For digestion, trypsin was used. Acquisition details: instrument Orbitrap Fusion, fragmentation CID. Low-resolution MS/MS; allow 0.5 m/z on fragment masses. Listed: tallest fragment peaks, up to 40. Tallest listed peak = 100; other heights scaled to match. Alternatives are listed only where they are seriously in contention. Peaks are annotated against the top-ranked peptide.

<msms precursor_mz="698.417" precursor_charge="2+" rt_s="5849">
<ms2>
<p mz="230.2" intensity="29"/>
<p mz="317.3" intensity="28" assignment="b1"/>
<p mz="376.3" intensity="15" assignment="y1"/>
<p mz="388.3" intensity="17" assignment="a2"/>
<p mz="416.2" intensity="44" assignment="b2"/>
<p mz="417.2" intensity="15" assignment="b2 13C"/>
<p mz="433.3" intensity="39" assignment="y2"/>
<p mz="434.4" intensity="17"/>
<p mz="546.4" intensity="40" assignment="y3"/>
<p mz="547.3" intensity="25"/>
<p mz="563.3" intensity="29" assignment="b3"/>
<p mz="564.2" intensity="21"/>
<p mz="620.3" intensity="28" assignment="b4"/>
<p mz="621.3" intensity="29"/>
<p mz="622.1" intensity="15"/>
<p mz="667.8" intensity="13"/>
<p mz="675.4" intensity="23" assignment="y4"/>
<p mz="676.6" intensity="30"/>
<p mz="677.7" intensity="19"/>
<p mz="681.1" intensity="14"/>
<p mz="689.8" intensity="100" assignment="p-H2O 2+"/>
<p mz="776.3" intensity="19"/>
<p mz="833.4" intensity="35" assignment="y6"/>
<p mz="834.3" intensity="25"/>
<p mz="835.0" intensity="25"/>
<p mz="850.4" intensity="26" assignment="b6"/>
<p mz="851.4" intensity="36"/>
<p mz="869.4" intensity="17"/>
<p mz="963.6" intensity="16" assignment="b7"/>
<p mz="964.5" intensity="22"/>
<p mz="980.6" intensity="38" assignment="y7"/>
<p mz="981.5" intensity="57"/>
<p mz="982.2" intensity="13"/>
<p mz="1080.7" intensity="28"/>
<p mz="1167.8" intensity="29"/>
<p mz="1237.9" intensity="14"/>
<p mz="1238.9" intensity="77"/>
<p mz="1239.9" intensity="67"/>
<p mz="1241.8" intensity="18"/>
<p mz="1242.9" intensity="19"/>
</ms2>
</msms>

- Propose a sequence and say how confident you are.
  [TMT6plex]-SVFGTELGK[TMT6plex] [very strong]